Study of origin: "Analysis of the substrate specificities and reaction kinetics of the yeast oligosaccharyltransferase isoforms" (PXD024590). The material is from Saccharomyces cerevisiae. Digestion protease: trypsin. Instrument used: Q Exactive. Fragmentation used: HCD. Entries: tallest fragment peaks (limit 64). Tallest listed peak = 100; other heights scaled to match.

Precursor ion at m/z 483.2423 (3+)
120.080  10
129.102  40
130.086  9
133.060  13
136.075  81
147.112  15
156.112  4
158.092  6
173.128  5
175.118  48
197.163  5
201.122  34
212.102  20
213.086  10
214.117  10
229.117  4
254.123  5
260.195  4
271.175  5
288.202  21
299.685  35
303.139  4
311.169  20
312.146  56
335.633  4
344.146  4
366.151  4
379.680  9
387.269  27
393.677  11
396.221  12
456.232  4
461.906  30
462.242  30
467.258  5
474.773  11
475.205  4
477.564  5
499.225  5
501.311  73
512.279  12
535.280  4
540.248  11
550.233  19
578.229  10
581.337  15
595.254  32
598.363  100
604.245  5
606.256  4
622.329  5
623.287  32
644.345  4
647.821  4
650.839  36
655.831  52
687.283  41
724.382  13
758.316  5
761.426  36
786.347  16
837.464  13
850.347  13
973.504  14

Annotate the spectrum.
- y1, 175.12
- y2, 288.20
- y3, 387.27
- y4, 501.31
- y5, 598.36
- y5 2+, 299.69
- y6, 761.43
- y8, 973.50
- y10 2+, 622.33
- y11 2+, 650.84
- b4, 475.21
- b6, 687.28
- b6 2+, 344.15
- b7, 850.35
- y1-NH3, 158.09
- y2-NH3, 271.18
- y5-NH3, 581.34
- b6-CH4SO, 623.29
- b6-NH3 2+, 335.63
- b7-CH4SO, 786.35
- prec-CH4SO 3+, 461.91
- prec-NH3 3+, 477.56
- int(PN), 212.10
- int(PD), 213.09
- int(NV), 214.12
- int(PNV), 311.17
- immonium Y, 136.08
- prec-CH4SO 3+ M+1, 462.24

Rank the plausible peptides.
{"M[Oxidation]GNRPDYPNVIR": 0.99}

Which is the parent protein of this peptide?
mRNA export factor GLE2 (GLE2, P40066), residues 339 to 350.

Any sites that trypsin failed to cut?
No, none.